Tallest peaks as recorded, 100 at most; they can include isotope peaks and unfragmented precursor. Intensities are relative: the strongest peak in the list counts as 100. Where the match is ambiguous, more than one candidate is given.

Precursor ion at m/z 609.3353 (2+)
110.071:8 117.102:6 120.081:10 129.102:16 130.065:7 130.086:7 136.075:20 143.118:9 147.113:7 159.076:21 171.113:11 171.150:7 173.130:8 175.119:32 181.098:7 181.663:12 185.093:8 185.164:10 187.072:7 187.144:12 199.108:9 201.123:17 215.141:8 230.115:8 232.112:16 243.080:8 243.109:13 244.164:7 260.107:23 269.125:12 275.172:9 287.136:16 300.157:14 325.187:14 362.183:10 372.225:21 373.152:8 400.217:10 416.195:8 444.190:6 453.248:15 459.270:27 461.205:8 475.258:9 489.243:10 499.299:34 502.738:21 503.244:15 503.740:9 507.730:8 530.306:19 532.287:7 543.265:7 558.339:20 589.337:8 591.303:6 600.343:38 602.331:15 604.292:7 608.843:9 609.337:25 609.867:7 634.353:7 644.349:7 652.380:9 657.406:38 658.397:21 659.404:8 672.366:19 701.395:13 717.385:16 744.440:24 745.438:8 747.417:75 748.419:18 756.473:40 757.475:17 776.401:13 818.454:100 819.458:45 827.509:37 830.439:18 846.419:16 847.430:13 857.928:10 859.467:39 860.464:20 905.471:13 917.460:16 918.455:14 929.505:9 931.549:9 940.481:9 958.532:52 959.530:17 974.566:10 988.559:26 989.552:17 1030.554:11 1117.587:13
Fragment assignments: 120.08 (imm(F)) | 159.08 (b2) | 175.12 (y1) | 230.12 (b3) | 269.13 (b4-18) | 287.14 (b4) | 325.19 (int(PGGL)) | 372.23 (a5) | 400.22 (b5) | 453.25 (b6-18) | 499.30 (y5) | 530.31 (y11(2+)) | 600.34 (y6) | 609.34 (p(2+)) | 747.42 (y7) | 748.42 (y7 13C) | 818.45 (y8) | 819.46 (y8 13C) | 931.55 (y9) | 988.56 (y10)
Leading candidate: TGAGLAFTPGGLR
P(correct): 99%
Modifications: none | Chemical formula: C54H88N16O16 | Calculated mass: 1216.6564 Da | Precursor mass error: -0.3 ppm | Explained intensity: 33% | Bond coverage: 8 of 12 | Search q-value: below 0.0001 | From protein: Uncharacterized HTH-type transcriptional regulator Rv0377 (Rv0377, P9WMF7) | Neutral mass: 1216.656 Da
Apparently also in the isolation window: LPEYAHSTVEVLNAER, 3+, precursor 609.98. Ions: 489.24 (y4) | 602.33 (y5) | 701.40 (y6) | 830.44 (y7) | 929.51 (y8) | 1030.55 (y9) | 1117.59 (y10)

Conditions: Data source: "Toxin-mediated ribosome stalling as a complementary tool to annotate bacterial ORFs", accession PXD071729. The biological source of the sample is Mycobacterium tuberculosis H37Rv. Digestion of the proteins employed trypsin. Tandem mass spectra were obtained on Orbitrap Eclipse.